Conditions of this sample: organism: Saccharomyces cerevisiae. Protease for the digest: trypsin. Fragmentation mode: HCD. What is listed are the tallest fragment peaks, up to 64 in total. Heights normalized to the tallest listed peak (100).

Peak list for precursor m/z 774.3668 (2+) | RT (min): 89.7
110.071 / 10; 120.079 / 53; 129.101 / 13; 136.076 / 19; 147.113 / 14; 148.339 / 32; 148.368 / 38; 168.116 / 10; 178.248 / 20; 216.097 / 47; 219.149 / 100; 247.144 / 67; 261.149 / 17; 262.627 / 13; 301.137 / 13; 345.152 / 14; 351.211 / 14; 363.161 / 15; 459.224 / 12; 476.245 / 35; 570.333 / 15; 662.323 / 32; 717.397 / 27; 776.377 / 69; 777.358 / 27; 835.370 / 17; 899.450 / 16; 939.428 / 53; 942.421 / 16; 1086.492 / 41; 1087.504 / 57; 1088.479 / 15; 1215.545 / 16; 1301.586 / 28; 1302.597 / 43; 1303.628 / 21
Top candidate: VFSQFYNWNTNK
Assignment confidence: very strong, 99%
Modified residues: none; Chemical formula: C73H98N18O20; Bond coverage: 7 of 11; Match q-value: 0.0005; Observed mass: 1546.719 Da
Peak assignments:
110.071 / 10 "n/a"; 120.079 / 53 "immonium F"; 129.101 / 13 "y1-H2O"; 136.076 / 19 "immonium Y"; 147.113 / 14 "y1"; 148.339 / 32 "n/a"; 148.368 / 38 "n/a"; 168.116 / 10 "n/a"; 178.248 / 20 "n/a"; 216.097 / 47 "internal SQ"; 219.149 / 100 "a2"; 247.144 / 67 "b2"; 261.149 / 17 "n/a"; 262.627 / 13 "n/a"; 301.137 / 13 "n/a"; 345.152 / 14 "n/a"; 351.211 / 14 "n/a"; 363.161 / 15 "n/a"; 459.224 / 12 "y4-NH3"; 476.245 / 35 "y4"; 570.333 / 15 "n/a"; 662.323 / 32 "y5"; 717.397 / 27 "n/a"; 776.377 / 69 "y6"; 777.358 / 27 "n/a"; 835.370 / 17 "n/a"; 899.450 / 16 "n/a"; 939.428 / 53 "y7"; 942.421 / 16 "n/a"; 1086.492 / 41 "y8"; 1087.504 / 57 "n/a"; 1088.479 / 15 "n/a"; 1215.545 / 16 "n/a"; 1301.586 / 28 "y10"; 1302.597 / 43 "y10+i"; 1303.628 / 21 "n/a"